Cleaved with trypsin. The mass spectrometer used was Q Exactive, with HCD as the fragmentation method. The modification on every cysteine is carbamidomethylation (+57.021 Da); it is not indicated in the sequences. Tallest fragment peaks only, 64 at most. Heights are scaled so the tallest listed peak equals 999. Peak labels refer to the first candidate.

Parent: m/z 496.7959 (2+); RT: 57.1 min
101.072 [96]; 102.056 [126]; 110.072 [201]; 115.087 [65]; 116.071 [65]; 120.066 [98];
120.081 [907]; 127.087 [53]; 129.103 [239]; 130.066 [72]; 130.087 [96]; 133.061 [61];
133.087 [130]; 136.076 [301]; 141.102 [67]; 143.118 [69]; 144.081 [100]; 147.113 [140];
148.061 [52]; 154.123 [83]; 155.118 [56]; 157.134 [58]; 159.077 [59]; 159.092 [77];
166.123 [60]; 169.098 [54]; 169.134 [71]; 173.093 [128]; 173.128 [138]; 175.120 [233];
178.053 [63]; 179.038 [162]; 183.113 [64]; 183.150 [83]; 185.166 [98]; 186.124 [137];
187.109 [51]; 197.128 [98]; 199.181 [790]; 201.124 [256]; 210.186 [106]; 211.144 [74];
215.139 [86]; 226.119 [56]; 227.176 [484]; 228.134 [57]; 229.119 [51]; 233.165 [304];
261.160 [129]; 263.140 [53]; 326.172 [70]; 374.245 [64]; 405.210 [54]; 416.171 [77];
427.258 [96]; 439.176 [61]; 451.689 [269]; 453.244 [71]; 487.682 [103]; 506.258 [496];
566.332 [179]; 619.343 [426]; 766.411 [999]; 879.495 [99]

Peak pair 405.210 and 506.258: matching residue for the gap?
A gap of 101.048 fits threonine (T), residue mass 101.048.

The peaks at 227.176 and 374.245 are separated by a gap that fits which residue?
The spacing comes out at 147.069. That corresponds to phenylalanine (F), residue mass 147.068.

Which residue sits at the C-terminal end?
R = arginine.

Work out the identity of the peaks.
175.120 is y1 +R; 405.210 is y3 +TE; 506.258 is y4 +T; 619.343 is y5 +I; 766.411 is y6 +F; 879.495 is y7 +L; 227.176 is b2 +LL; 374.245 is b3 +F; 199.181 is a2; 197.128 is internal-IT-18; 215.139 is internal-IT; 233.165 is internal-LF-28; 261.160 is internal-LF; 102.056 is imm E; 120.081 is imm F

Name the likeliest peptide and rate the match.
* LLFITTER, 98%

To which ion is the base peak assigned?
The peak at m/z 766.411 is assigned to y6, which represents the last 6 residues (FITTER), charge 1+.

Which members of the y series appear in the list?
y1, y3, y4, y5, y6 and y7.

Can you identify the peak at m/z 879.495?
m/z 879.495 is labelled y7, which refers to the last 7 residues (LFITTER), charge 1+.